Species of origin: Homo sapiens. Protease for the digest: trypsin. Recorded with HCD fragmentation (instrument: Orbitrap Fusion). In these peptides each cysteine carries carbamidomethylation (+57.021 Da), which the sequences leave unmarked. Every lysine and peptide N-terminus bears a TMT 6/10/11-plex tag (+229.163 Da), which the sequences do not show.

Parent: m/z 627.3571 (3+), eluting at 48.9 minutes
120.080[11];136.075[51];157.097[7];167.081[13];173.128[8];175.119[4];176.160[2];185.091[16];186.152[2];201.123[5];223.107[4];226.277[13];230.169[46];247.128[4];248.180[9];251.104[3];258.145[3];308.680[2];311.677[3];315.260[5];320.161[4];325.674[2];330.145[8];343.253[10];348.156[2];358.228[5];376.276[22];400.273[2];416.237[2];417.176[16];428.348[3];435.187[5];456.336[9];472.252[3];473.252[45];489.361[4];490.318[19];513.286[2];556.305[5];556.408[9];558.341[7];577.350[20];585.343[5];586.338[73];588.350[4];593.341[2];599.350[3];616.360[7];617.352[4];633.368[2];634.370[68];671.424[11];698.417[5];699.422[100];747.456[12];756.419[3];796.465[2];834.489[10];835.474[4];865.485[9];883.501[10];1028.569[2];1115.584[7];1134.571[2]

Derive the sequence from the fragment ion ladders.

Since the precursor at m/z 627.3571 has charge 3+, its neutral mass is 1879.049 Da.

y series, reading in from the C-terminus, initial value water plus a proton (19.018):
y1 376.276: +357.258 = K(+229.16)
y2 490.318: +114.042 = N
y3 577.350: +87.032 = S
y4 634.370: +57.020 = G
y5 747.456: +113.086 = L/I
y6 834.489: +87.033 = S
From: last y ion; to: whole peptide (MH+); difference: 1045.57 = an unresolved gap

Reading the b ions from the N-terminus, with a proton (1.007) as the start:
b1 358.228: +357.221 = Q with the terminal +229.16
b2 473.252: +115.024 = D
b3 586.338: +113.086 = L/I
b4 699.422: +113.084 = L/I
b6 883.501: +184.079 = a gap that may be P + S (this step gives no order)

Across the two ladders, b 883.501 to the complement of y 834.489: 163.07 = Y

Partial sequence: QDLL<184.079>YSLGSNK. Any L could be I.

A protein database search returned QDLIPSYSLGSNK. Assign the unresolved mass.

184.079: PS, 184.085 by calculation
Calculated mass 1879.046 Da; observed 1879.049 Da.

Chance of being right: 99%
Ion assignments: 136.075 -> imm(Y), 157.097 -> int(PS-CO), 167.081 -> int(PS-H2O), 173.128 -> int(SL-CO), 185.091 -> int(PS), 201.123 -> int(SL), 223.107 -> int(SY-CO), 230.169 -> cleaved tag, 251.104 -> int(SY), 258.145 -> int(SLG), 308.680 -> y4-H2O++, 330.145 -> int(PSY-H2O), 348.156 -> int(PSY), 358.228 -> b1, 376.276 -> y1, 435.187 -> int(PSYS), 473.252 -> b2, 490.318 -> y2, 558.341 -> a3, 577.350 -> y3, 586.338 -> b3, 616.360 -> y4-H2O, 634.370 -> y4, 671.424 -> a4, 699.422 -> b4, 747.456 -> y5, 834.489 -> y6, 883.501 -> b6, 1028.569 -> b7-H2O, 1115.584 -> b8-H2O